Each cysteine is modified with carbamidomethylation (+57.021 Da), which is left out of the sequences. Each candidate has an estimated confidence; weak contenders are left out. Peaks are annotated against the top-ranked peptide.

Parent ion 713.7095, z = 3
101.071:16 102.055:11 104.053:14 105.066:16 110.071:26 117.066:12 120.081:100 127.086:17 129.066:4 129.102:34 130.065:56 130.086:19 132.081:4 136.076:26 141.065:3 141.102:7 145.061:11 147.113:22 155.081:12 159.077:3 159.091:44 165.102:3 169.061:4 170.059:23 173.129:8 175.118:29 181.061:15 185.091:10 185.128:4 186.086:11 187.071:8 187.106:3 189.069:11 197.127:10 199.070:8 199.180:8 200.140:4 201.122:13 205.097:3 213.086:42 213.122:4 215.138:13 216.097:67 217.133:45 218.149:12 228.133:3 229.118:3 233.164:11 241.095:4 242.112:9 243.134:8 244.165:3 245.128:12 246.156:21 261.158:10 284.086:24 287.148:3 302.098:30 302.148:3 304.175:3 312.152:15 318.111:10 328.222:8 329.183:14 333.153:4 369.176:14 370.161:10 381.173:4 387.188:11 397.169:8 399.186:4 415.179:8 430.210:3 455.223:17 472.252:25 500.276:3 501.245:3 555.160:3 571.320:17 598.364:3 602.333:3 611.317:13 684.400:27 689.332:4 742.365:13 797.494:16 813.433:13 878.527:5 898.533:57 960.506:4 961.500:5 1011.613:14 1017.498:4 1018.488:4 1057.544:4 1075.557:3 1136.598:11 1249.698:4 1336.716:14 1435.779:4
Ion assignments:
147.11,y1
218.15,y2
878.53,y7
1136.60,y9
1249.70,y10
1336.72,y11
1435.78,y12
216.10,b2
329.18,b3
961.50,b16^2
129.10,y1-H2O
130.09,y1-NH3
200.14,y2-H2O
201.12,y2-NH3
199.07,b2-NH3
312.15,b3-NH3
399.19,PDVS internal
101.07,immonium Q
102.06,immonium E
120.08,immonium F
136.08,immonium Y
Call: SQLYPDVSLEEFRPFLAK
How sure: very strong, 99%
Close rivals: none close
Mods: none
Mass error: +0.9 ppm
Cleavages seen: 9 of 17
Taxon: Felis catus
Neutral mass: 2138.107 Da
Stretches of unproven order: S1-Q2, Y4-D6, F12-L16
Another precursor seems to contribute: EGDLITLLVPEAR (2+), giving y1 175.12, b2 187.07, y2 246.16, b3 302.10, b4 415.18, y4 472.25, y5 571.32, y6 684.40, y8 898.53, y9 1011.61

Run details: Organism of origin: Felis catus. The sample: material: brain tissue; health: healthy. The protein sample was treated with trypsin for digestion. MS/MS on Q Exactive HF, fragmentation by HCD.